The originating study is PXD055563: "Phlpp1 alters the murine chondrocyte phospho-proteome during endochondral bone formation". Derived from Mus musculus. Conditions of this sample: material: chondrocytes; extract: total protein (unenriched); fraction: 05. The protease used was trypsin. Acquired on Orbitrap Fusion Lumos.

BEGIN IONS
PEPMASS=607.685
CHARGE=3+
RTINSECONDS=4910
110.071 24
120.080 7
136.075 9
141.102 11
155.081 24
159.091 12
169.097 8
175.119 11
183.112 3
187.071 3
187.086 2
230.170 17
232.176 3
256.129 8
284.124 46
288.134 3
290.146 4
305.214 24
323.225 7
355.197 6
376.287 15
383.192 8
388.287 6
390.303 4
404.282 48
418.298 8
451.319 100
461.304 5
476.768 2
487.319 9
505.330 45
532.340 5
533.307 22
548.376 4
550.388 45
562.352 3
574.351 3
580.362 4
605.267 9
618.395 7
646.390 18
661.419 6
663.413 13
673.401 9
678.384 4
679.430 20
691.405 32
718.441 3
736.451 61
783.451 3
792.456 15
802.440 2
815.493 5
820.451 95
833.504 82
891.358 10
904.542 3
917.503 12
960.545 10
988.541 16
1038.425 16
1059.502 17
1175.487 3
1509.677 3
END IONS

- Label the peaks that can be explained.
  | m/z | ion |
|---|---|
| 451.319 | y1 +K[TMTpro] |
| 550.388 | y2 +V |
| 679.430 | y3 +E |
| 736.451 | y4 +G |
| 833.504 | y5 +P |
| 904.542 | y6 +A |
| 404.282 | b1 +[TMTpro]-V |
| 505.330 | b2 +T |
| 691.405 | b3 +W |
| 820.451 | b4 +E |
| 917.503 | b5 +P |
| 988.541 | b6 +A |
| 661.419 | y3-H2O |
| 718.441 | y4-H2O |
| 815.493 | y5-H2O |
| 487.319 | b2-H2O |
| 673.401 | b3-H2O |
| 802.440 | b4-H2O |
| 376.287 | a1 |
| 663.413 | a3 |
| 792.456 | a4 |
| 960.545 | a6 |
| 141.102 | int PA-CO |
| 155.081 | int PG |
| 169.097 | int PA |
| 187.071 | int GE |
| 284.124 | int PGE |
| 288.134 | int TW |
| 383.192 | int PGEV |
| 159.091 | W immonium |
| 305.214 | whole tag |

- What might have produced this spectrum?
  [TMTpro]-VTWEPAPGEVK[TMTpro]
Chance of being right: 99%